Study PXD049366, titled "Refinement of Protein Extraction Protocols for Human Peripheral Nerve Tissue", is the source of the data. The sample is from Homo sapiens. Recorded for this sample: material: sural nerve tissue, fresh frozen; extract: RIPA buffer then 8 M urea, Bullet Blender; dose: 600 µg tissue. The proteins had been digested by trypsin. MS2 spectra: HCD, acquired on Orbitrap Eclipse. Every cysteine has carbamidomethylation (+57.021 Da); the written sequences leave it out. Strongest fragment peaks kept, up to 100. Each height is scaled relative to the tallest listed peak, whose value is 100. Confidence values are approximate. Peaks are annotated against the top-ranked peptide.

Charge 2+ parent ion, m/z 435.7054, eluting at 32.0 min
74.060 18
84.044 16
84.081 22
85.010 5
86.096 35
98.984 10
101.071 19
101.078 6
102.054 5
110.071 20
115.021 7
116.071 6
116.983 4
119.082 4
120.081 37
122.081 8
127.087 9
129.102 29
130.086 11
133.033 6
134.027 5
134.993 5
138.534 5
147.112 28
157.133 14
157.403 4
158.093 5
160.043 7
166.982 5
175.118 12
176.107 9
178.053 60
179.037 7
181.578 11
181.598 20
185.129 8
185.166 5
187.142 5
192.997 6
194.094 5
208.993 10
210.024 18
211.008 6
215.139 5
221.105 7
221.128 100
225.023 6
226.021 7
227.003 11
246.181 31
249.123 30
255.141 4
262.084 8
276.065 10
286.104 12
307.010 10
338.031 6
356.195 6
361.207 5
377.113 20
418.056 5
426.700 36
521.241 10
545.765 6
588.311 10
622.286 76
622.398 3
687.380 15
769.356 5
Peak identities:
147.112,y1 +K
246.181,y2 +V
361.207,y3 +D
521.241,y4 +C
622.286,y5 +T
769.356,y6 +F
249.123,b2 +TF
129.102,y1-H2O
130.086,y1-NH3
74.060,a1
221.128,a2
426.700,prec-H2O^2+
377.113,internal TCD
84.081,imm K-NH3
120.081,imm F
Match: TFTCDVK [0.99]
Modifications: only the fixed ones
Chemical formula: C37H59N9O13S
Monoisotopic mass: 869.3953 Da
Cleavages seen: 6 of 6
Protein match: Myelin protein P0 (MPZ, P25189)
Residues: 124-130
Measured neutral mass: 869.396 Da